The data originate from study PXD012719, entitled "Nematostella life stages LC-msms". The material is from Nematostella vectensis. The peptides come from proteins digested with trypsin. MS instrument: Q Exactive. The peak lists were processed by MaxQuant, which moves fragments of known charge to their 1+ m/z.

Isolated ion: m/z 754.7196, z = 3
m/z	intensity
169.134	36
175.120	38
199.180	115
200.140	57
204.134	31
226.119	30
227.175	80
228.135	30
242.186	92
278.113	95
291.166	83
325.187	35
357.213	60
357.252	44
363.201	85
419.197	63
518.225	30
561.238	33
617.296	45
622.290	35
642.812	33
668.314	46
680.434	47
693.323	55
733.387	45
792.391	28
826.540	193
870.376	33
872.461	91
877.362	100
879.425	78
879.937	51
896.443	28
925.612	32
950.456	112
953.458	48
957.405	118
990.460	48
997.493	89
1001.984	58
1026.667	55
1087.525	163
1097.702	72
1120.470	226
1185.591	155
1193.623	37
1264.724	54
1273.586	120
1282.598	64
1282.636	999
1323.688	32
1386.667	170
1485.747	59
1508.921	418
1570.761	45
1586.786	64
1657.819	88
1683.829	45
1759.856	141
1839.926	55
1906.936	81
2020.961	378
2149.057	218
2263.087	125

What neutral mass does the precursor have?
2261.137 Da = 3 × (m/z − 1.00728).

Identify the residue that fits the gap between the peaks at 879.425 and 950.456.
The gap equals 71.031 and corresponds to alanine (A), which has a residue mass of 71.037.

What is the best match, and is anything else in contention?
LKDFTATVLGEHASVAAMESGK
Estimated confidence: confident

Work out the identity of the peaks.
mz,ion
2020.961,y(20)
2149.057,y(21)
1386.667,y(14)
1087.525,y(11)
1273.586,y(13)
950.456,y(10)
242.186,b(2)
1657.819,y(17)
291.166,y(3)
879.425,y(9)
1586.786,y(16)
357.213,b(3)
1485.747,y(15)
1001.984,y(20)-H2O++
693.323,y(7)
879.937,y(18)++
622.290,y(6)
204.134,y(2)
792.391,y(8)

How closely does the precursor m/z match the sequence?
Error +0.3 ppm vs. calculated m/z 754.7193.

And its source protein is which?
Uncharacterized protein (NEMVEDRAFT_v1g188937, A7SEN0), residues 24 to 45.